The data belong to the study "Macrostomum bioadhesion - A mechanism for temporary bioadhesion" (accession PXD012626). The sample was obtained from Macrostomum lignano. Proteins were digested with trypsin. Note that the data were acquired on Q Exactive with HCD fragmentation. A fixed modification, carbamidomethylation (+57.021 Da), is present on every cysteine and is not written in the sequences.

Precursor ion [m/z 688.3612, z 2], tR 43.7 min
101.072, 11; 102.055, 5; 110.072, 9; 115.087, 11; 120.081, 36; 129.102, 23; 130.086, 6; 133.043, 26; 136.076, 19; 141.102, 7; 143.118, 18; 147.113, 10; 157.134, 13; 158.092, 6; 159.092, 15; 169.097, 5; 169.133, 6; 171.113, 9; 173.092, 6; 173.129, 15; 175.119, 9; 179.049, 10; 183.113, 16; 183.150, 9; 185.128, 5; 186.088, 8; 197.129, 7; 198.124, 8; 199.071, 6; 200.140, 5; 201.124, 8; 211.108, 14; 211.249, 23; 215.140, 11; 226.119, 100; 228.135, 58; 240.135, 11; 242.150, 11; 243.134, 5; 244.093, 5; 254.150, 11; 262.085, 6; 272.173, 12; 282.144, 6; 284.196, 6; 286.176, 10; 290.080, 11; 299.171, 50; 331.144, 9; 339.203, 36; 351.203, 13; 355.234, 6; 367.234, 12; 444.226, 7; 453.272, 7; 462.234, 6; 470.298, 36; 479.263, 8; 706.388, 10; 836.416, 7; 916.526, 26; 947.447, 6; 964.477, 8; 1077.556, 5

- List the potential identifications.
  LNAIQDELQGFK, 99%

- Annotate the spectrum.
  101.072: Imm-Q, 102.055: Imm-E, 120.081: Imm-F, 129.102: y1-H2O, 130.086: y1-NH3, 147.113: y1, 200.140: a2, 211.108: b2-NH3, 228.135: b2, 282.144: b3-NH3, 299.171: b3, 351.203: y3, 462.234: y4-NH3, 479.263: y4, 836.416: y7, 947.447: y8-NH3, 964.477: y8, 1077.556: y9

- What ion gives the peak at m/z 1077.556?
  Identity of m/z 1077.556: y9 - the last 9 residues (IQDELQGFK), charge 1+.